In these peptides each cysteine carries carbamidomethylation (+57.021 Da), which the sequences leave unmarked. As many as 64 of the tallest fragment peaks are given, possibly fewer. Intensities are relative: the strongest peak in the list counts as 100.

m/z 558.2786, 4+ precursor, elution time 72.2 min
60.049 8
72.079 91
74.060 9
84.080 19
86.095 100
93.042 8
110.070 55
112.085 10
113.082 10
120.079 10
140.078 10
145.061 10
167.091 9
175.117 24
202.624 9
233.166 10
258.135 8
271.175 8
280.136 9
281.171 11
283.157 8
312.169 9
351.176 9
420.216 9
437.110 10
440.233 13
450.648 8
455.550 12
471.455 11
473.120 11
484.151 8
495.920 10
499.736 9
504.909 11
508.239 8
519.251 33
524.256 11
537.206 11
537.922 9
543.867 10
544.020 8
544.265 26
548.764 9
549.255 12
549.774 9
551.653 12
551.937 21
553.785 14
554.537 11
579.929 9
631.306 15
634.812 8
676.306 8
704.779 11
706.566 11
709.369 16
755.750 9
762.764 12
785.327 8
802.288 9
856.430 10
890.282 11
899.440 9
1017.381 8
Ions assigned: -
Best candidate: not identified
Measured neutral mass: 2229.085 Da

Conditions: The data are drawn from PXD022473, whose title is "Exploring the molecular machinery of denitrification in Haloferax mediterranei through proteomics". The sample was taken from Haloferax mediterranei ATCC 33500. Conditions of this sample: strain: R-4 (ATCC 33500); material: membrane fraction (detergent micelles); genotype: wild type; treatment: anaerobic with 50 mM nitrate (denitrifying); time: 6 days anaerobic incubation; medium: 20% salt water with 0.5% yeast extract; extract: Triton X-100 solubilised membrane proteins; method: reversed-phase peptide LC, positive ESI QTOF, Auto MS/MS. Enzyme used for proteolysis: trypsin. These are CID spectra.